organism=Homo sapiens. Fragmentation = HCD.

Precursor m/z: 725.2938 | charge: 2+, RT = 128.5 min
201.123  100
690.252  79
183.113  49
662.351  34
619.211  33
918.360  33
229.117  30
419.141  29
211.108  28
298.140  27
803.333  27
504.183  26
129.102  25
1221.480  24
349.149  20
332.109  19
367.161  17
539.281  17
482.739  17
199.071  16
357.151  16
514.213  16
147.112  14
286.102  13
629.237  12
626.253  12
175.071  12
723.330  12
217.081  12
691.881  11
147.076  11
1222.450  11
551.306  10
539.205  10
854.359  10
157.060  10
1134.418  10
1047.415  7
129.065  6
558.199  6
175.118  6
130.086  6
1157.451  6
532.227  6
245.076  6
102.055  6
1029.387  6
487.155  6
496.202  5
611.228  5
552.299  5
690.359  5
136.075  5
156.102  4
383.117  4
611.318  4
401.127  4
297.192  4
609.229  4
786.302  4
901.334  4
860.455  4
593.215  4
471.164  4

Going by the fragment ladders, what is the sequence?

Converting the precursor at m/z 725.2938 (2+) to neutral mass gives 1448.573 Da.

y ladder, read from the C-terminal end, beginning with water plus a proton (19.018):
y? 357.151: +338.133 = a gap that this step does not resolve
y? 504.183: +147.032 = M(+15.99)
y? 619.211: +115.028 = D
y? 690.252: +71.041 = A
y? 803.333: +113.081 = L/I
y? 918.360: +115.027 = D
y? 1047.415: +129.055 = E
y? 1221.480: +174.065 = a gap consistent with S + S
Remainder from the last y ion to MH+: 228.10 = a mass that would fit D + L/I, or E + V, or M + P, or N + N

Start at 1.007 (a proton) and follow the b series from the N-terminus:
b2 229.117: +228.110 = a mass that would fit D + L/I, or E + V, or M + P
b? 532.227: +303.110 = a gap that this step does not resolve

So far the sequence reads [gap 228.110][gap 174.065]EDLADM[Oxidation][gap 338.133], with masses in place of the unread parts. L = Leu or Ile.

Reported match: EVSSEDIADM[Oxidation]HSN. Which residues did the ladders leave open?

EV weighs 228.111, for the gap of 228.110.
SS weighs 174.064, for the gap of 174.065.
HSN weighs 338.134, for the gap of 338.133.
Whole peptide: calculated 1448.573 Da, measured 1448.573.

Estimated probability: 0.99
Labelled peaks: [(102.055, "a1"), (147.076, "int(SS-CO)"), (157.060, "int(SS-H2O)"), (175.071, "int(SS)"), (199.071, "int(SE-H2O)"), (201.123, "a2"), (211.108, "b2-H2O"), (217.081, "int(SE)"), (229.117, "b2"), (245.076, "int(ED)"), (298.140, "b3-H2O"), (332.109, "int(SED)"), (357.151, "y3"), (419.141, "int(SSED)"), (471.164, "int(ADM[Oxidation]H)"), (487.155, "y4-NH3"), (504.183, "y4"), (514.213, "b5-H2O"), (532.227, "b5"), (611.228, "y11²⁺"), (619.211, "y5"), (626.253, "y6-CH4SO"), (629.237, "b6-H2O"), (690.252, "y6"), (786.302, "y7-NH3"), (803.333, "y7"), (854.359, "y8-CH4SO"), (901.334, "y8-NH3"), (918.360, "y8"), (1029.387, "y9-H2O"), (1047.415, "y9"), (1134.418, "y10"), (1221.480, "y11")]